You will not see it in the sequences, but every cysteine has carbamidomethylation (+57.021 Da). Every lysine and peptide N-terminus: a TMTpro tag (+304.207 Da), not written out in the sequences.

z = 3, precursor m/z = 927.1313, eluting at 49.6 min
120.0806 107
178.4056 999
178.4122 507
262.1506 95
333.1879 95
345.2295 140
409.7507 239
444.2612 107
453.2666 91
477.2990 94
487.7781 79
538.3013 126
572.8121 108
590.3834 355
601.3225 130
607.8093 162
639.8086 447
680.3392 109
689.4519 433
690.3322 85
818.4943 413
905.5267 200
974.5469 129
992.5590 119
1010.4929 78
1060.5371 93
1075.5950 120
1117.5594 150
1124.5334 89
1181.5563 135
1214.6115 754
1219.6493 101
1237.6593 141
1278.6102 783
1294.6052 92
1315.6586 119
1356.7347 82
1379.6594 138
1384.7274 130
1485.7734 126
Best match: ATLVESSTSGFTPGGGGSSVSM[+31.9898]IASR
Assignment confidence: 35%
Other candidates: n/a
Measured neutral mass: 2778.372 Da
Peaks accounted for:
* 262.1506 = y2+
* 333.1879 = y3+
* 1294.6052 = y14+
* 477.2990 = b2+
* 590.3834 = b3+
* 689.4519 = b4+
* 818.4943 = b5+
* 905.5267 = b6+
* 992.5590 = b7+
* 1237.6593 = b10+
* 1384.7274 = b11+
* 1485.7734 = b12+
* 974.5469 = b7-H2O+
* 1075.5950 = b8-H2O+
* 1219.6493 = b10-H2O+
* 1356.7347 = a11+
* 120.0806 = Imm-F

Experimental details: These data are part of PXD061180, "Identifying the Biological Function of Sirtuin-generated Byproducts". The analysed material came from Homo sapiens. The sample: strain: HCT116; material: cell lysate; extract: soluble fraction after 48-58 °C heat gradient; multiplexed treatments: water control, O-acetyl-ADP-ribose, ADP-ribose, nicotinamide, NAD, AMP (1 mM each). Peptides were produced with trypsin as the protease. The fragmentation method was HCD, and the measurements were made on Orbitrap Fusion Lumos.